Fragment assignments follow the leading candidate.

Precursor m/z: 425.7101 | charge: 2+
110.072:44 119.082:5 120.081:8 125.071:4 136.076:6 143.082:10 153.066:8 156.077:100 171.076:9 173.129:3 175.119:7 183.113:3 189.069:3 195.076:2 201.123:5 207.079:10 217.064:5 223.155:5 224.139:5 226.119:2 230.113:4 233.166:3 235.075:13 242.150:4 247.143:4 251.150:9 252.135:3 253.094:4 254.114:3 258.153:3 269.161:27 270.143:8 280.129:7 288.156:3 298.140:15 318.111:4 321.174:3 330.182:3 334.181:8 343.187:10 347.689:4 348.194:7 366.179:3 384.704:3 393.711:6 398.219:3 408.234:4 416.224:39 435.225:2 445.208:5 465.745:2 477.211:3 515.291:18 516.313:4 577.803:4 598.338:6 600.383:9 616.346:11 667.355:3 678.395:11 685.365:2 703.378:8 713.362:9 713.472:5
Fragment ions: 156.08 y1, 269.16 y2, 258.15 y4++, 616.35 y5, 703.38 y6, 235.08 b2, 251.15 y2-H2O, 398.22 y3-H2O, 598.34 y5-H2O, 685.37 y6-H2O, 343.19 y6-H2O++, 171.08 b2-CH4SO, 217.06 b2-H2O, 318.11 b3-H2O, 207.08 a2, 393.71 precursor-CH4SO++, 173.13 int TV-CO, 183.11 int TV-H2O, 201.12 int TV, 247.14 int VF, 270.14 int STV-H2O, 288.16 int STV, 330.18 int TVF-H2O, 348.19 int TVF, 435.23 int STVF, 110.07 imm. H, 120.08 imm. F
Putative IDs:
1. M(ox)STVFLH - 99%
Chemical formula: C38H59N9O11S; Monoisotopic mass: 849.4055 Da; Precursor mass error: +0.2 ppm; Share of listed intensity explained: 57%

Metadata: The material is from Homo sapiens. Fragmentation: HCD.